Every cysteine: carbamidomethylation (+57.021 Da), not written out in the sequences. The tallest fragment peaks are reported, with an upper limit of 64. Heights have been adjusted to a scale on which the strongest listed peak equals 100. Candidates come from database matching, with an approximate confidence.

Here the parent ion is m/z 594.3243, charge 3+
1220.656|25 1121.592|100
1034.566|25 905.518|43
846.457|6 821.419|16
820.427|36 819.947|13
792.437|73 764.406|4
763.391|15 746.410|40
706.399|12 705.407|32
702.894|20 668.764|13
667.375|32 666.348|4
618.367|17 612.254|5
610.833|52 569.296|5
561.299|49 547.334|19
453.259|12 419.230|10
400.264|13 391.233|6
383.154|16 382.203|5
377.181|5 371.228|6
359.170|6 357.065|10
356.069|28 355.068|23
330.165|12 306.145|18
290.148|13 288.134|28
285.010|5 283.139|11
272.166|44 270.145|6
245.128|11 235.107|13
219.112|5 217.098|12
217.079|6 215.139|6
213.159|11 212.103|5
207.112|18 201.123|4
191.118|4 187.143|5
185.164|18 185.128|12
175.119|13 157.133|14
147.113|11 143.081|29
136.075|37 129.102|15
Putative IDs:
1. AAFSALVSELSSAFKPR, confident
Modified residues: none
Molecular formula: C81H129N21O24
Cleavages seen: 14 of 16
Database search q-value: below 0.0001
Protein: Chitinase (A0A7M7QHC3)
Location: 2084-2100
Organism: Nasonia vitripennis
Measured neutral mass: 1779.951 Da
Residues whose order the peaks leave open: K15-P16
Interpreted peaks: y(1) at 175.119; y(3) at 400.264; y(4) at 547.334; y(5) at 618.367; y(6) at 705.407; y(7) at 792.437; y(8) at 905.518; y(8)++ at 453.259; y(9) at 1034.566; y(10) at 1121.592; y(11) at 1220.656; y(11)++ at 610.833; y(12)++ at 667.375; y(13)++ at 702.894; y(14)++ at 746.410; y(15)++ at 819.947; b(2) at 143.081; b(3) at 290.148; b(4) at 377.181; b(6) at 561.299; y(16)-H2O++ at 846.457; b(4)-H2O at 359.170; internal AL-CO at 157.133; internal AL at 185.128; internal LV-CO at 185.164; internal AF-CO at 191.118; internal LS at 201.123; internal FS-CO at 207.112; internal LV at 213.159; internal FS-H2O at 217.098; internal AF at 219.112; internal FS at 235.107; internal AFS-H2O at 288.134; internal AFS at 306.145; internal SEL at 330.165; internal SALV at 371.228; internal FSAL at 419.230

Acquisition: The biological material was derived from Nasonia vitripennis. Protease used: trypsin. Data acquired on Q Exactive HF.